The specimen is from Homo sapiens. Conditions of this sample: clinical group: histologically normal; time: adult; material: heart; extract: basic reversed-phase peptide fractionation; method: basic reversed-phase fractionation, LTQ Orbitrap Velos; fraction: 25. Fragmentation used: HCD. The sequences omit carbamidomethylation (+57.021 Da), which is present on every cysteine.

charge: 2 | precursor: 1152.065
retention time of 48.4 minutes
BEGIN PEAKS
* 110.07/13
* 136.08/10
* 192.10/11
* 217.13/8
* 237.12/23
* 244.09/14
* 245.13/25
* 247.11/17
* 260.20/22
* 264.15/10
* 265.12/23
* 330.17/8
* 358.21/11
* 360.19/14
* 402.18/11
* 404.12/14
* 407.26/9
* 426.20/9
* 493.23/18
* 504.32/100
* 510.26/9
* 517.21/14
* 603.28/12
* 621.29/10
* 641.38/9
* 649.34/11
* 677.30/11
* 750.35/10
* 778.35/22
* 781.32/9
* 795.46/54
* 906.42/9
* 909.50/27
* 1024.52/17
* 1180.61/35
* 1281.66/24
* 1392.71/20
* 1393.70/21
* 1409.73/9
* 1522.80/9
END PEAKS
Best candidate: YTLDQCIQTGVDNPGHPFIK
P(correct): 99%
Calculated monoisotopic mass: 2302.1052 Da
Share of listed intensity explained: 85%
Backbone bonds with an ion: 14 of 19
Protein match: Creatine kinase S-type, mitochondrial (CKMT2, P17540)
Residues: 85-104
Organism: Homo sapiens
Observed mass: 2302.115 Da
Ions assigned: 260.20: y2; 407.26: y3; 504.32: y4; 641.38: y5; 795.46: y7; 909.50: y8; 1024.52: y9; 1180.61: y11; 1281.66: y12; 1409.73: y13; 1522.80: y14; 265.12: b2; 493.23: b4; 621.29: b5; 781.32: b6; 1392.71: y13-NH3; 247.11: b2-H2O; 360.19: b3-H2O; 603.28: b5-H2O; 237.12: a2; 217.13: int. PF-CO; 244.09: int. DQ; 245.13: int. PF; 330.17: int. TLD; 358.21: int. PFI; 402.18: int. QCI; 404.12: int. DQC; 426.20: int. VDNP; 517.21: int. LDQC; 649.34: int. PGHPFI; 110.07: imm H; 136.08: imm Y